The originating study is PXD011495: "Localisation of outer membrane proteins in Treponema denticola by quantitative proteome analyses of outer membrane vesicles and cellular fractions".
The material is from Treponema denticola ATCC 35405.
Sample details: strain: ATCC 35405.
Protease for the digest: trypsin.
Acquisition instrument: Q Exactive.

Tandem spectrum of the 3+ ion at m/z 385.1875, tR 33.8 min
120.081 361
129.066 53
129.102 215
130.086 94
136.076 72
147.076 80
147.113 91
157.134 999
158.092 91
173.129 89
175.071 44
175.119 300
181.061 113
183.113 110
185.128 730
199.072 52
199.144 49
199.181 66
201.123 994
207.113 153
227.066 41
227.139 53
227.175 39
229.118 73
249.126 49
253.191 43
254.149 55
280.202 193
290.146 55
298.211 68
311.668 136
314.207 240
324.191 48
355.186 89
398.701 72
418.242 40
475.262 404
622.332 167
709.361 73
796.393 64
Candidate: EDLSSFGKDR (0.99)
Modifications: none | Bond coverage: 7 of 9 | Source protein: ABC transporter, periplasmic substrate-binding protein (TDE_0386, Q73QQ7) | Residues: 315-324 | Taxon: Treponema denticola | Measured neutral mass: 1152.541 Da
Peak assignments: y1 +R 175.119, y2 +D 290.146, y3 +K 418.242, y4 +G 475.262, y5 +F 622.332, y5++ 311.668, y6 +S 709.361, y6++ 355.186, y7 +S 796.393, y7++ 398.701, y1-NH3 158.092, b2-H2O 227.066, imm. F 120.081